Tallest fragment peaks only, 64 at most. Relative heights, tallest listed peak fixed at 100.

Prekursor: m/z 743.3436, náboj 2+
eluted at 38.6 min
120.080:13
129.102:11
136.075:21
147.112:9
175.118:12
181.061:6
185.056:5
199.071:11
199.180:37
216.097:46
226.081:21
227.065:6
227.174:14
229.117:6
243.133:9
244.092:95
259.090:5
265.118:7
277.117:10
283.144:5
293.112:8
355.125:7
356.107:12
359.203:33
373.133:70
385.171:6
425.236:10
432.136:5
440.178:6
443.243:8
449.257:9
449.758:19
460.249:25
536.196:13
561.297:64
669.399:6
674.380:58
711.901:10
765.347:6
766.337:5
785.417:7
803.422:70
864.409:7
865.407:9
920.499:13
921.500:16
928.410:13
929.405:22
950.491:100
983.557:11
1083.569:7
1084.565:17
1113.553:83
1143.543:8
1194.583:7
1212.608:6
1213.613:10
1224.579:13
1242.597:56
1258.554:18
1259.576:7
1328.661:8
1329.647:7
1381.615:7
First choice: NEEYFEITTPSR (confidence 0.99)
Modifications: none; Bond coverage: 9 of 11; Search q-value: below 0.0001; From protein: Ectopic P granules protein 6 (epg-6, Q86MP3); Location: 115-126; Residues the ladder does not order: N1-E2, P10-S11
Peaks accounted for:
immonium F 120.080
immonium Y 136.075
y1 175.118
a2 216.097
b2-18 226.081
b2-17 227.065
int(EI) 243.133
b2 244.092
int(EE) 259.090
int(EY-28) 265.118
int(FE) 277.117
int(EY) 293.112
b3-18 355.125
b3-17 356.107
y3 359.203
b3 373.133
int(EYF) 440.178
y4 460.249
b4 536.196
y5 561.297
y6 674.380
y7-18 785.417
y7 803.422
y8 950.491
y9 1113.553
y10-18 1224.579
y10 1242.597

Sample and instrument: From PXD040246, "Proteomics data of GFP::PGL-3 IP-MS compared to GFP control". Species: Caenorhabditis elegans. Conditions of this sample: material: embryos; treatment: heat stress (26 °C); extract: GFP-Trap immunoprecipitation. Protease for the digest: trypsin. Measured on Orbitrap Exploris 480 (HCD).